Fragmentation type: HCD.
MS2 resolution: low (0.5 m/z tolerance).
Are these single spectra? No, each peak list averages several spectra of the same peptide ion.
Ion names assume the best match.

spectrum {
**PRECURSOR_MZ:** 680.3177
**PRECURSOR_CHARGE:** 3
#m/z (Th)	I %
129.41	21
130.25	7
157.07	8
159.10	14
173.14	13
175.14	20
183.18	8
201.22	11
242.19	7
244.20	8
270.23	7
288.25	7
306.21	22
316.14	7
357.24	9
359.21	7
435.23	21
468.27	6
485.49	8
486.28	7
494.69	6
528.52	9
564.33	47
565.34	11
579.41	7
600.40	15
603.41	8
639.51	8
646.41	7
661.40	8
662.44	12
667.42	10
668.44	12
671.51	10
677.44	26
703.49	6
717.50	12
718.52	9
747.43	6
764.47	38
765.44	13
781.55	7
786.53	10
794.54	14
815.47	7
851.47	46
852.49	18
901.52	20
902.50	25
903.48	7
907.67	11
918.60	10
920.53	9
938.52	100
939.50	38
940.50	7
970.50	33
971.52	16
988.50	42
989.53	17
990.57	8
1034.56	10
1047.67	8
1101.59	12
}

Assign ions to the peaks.
- y1 +R, 175.14
- y2 +M, 306.21
- y3 +E, 435.23
- y4 +E, 564.33
- y5 +L, 677.44
- y6 +S, 764.47
- y7 +S, 851.47
- y8 +S, 938.52
- b2 +KI, 242.19
- b3 +D, 357.24
- b4 +Q, 485.49
- b5 +D, 600.40
- b6 +W, 786.53
- b7 +D, 901.52
- b8 +S, 988.50
- b8++, 494.69
- b9 +I, 1101.59
- y2-H2O, 288.25
- y6-NH3, 747.43
- y8-H2O, 920.53
- y9-NH3, 1034.56
- b4-NH3, 468.27
- b8-H2O, 970.50
- imm. W, 159.10
- y4 13C, 565.34
- y6 13C, 765.44
- y7 13C, 852.49
- y8 13C, 939.50
- b8-H2O 13C, 971.52
- b8 13C, 989.53

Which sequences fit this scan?
KIDQDWDSISSSLEEMR
Confidence: almost certain

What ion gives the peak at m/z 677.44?
The annotation at m/z 677.44 is y5, which stands for the last 5 residues (LEEMR), charge 1+.